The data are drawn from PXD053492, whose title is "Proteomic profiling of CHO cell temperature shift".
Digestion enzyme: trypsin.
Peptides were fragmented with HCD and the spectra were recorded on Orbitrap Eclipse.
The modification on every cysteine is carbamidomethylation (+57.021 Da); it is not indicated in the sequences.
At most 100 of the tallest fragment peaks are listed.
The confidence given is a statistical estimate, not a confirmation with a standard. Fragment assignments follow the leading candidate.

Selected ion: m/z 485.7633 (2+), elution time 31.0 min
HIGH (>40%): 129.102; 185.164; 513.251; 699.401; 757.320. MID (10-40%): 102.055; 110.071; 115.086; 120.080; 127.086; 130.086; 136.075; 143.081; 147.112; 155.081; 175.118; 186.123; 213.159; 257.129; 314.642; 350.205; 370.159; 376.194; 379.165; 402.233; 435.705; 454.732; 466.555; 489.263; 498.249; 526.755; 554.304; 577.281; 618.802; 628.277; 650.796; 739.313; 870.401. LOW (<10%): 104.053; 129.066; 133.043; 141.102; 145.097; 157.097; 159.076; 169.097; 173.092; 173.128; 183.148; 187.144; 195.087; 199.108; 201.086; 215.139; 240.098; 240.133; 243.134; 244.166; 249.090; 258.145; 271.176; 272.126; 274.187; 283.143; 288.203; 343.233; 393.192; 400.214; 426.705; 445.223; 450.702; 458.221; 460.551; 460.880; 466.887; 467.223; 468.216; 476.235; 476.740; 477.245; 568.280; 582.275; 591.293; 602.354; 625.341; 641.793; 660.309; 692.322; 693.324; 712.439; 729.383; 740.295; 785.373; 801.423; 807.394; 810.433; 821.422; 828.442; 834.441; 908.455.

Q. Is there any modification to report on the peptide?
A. No, none to report.

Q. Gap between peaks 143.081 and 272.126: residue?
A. A difference of 129.045 is observed; it matches glutamate (E), residue mass 129.043.

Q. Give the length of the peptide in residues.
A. A total of 10 residues.

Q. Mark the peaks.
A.
mz,ion
147.112,y1
402.233,y4
489.263,y5
602.354,y6
699.401,y7
350.205,y7²⁺
828.442,y8
143.081,b2
272.126,b3
129.102,y1-H2O
130.086,y1-NH3
810.433,y8-H2O
115.086,a2
477.245,precursor-NH3²⁺
102.055,Imm-E

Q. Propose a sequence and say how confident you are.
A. AAEPLSPSAK
Match probability: 99%

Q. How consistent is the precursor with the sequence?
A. That is an error of -1.1 ppm, since the calculated m/z is 485.7638.

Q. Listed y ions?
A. y1, y4, y5, y6, y7 and y8.